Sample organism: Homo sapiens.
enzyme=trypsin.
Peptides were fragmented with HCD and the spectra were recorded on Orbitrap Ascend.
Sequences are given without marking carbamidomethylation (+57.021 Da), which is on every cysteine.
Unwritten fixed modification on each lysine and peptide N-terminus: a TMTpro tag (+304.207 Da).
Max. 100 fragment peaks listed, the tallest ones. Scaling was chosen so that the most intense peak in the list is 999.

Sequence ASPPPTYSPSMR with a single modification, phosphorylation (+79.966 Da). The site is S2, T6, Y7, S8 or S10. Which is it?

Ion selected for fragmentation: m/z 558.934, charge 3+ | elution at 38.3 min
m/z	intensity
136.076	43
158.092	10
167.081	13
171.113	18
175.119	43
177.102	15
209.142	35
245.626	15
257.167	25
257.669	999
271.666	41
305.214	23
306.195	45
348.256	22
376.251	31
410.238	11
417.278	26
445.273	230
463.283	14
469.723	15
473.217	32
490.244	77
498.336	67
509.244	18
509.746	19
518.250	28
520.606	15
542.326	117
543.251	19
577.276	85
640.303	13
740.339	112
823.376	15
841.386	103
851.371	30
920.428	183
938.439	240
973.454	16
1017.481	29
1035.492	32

Fits S2, not T6: y7 at 841.386, y8 at 938.439 and y9 at 1035.492. y6 at 740.339, y7 at 841.386 and y8 at 938.439 can be explained by S2 but not by Y7. Checked against y6 at 740.339, y7 at 841.386 and y8 at 938.439: S2 fits, no fit for S8. The site turns out to be S2: AS[+79.9663]PPPTYSPSMR.

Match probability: 99%
Peak annotations: imm. Y = 136.076, y1-NH3 = 158.092, y1 = 175.119, y4²⁺ = 245.626, intact tag = 305.214, a1 = 348.256, b1 = 376.251, b2-H3PO4 = 445.273, y8²⁺ = 469.723, y4-NH3 = 473.217, y4 = 490.244, y9-H2O²⁺ = 509.244, y9-H2O²⁺ 13C = 509.746, y9²⁺ = 518.250, b3-H3PO4 = 542.326, b2 = 543.251, y5 = 577.276, b3 = 640.303, y6 = 740.339, y7-H2O = 823.376, y7 = 841.386, y8-H2O = 920.428, y8 = 938.439, y9-H2O = 1017.481, y9 = 1035.492